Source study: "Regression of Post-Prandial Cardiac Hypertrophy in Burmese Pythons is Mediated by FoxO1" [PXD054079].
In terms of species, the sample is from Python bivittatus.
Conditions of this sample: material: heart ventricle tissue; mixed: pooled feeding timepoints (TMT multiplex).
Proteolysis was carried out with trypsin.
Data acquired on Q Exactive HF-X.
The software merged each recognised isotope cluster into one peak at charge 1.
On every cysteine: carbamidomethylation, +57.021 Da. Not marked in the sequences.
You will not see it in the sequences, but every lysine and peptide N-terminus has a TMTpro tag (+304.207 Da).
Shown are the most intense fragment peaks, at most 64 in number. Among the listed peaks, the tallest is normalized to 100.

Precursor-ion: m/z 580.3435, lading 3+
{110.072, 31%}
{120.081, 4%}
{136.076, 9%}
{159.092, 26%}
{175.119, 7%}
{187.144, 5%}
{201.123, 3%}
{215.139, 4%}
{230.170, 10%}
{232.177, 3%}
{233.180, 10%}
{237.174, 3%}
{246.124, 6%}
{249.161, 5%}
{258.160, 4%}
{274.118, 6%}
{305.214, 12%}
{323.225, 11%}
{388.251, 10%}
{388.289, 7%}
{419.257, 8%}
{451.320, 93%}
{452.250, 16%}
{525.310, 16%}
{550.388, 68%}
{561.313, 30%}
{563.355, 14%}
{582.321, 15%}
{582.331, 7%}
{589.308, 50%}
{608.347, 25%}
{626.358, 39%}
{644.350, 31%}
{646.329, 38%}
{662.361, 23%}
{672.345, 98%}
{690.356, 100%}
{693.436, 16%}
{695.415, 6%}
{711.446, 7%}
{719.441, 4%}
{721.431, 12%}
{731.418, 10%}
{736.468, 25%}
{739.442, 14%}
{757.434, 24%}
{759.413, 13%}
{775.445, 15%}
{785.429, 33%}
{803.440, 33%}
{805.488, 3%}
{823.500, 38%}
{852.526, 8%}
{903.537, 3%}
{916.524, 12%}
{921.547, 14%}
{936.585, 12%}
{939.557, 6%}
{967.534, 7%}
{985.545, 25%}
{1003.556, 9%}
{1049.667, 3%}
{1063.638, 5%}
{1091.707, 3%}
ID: M(+15.99)HTLLSWVK
Confidence: almost certain
Modified residues: oxidation on M1 | Precursor mass error: -0.6 ppm | Share of listed intensity explained: 72% | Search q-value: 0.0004 | Order not shown by the fragments: none
Labelled peaks: immonium H 110.07, immonium W 159.09, internal-TL-CO 187.14, internal-LS 201.12, internal-TL 215.14, internal-SW-CO 246.12, internal-SW 274.12, intact tag 305.21, y_1 451.32, b_1 452.25, b_2-CH4SO 525.31, y_2 550.39, a_2 561.31, b_2 589.31, b_3-CH4SO 626.36, a_3 662.36, b_3-H2O 672.35, b_3 690.36, y_3-NH3 719.44, y_3 736.47, b_4-CH4SO 739.44, a_4 775.45, b_4-H2O 785.43, b_4 803.44, y_4-H2O 805.49, y_4 823.50, b_5-CH4SO 852.53, b_5 916.52, y_5 936.59, b_6-CH4SO 939.56, b_6-H2O 985.55, b_6 1003.56, y_6 1049.67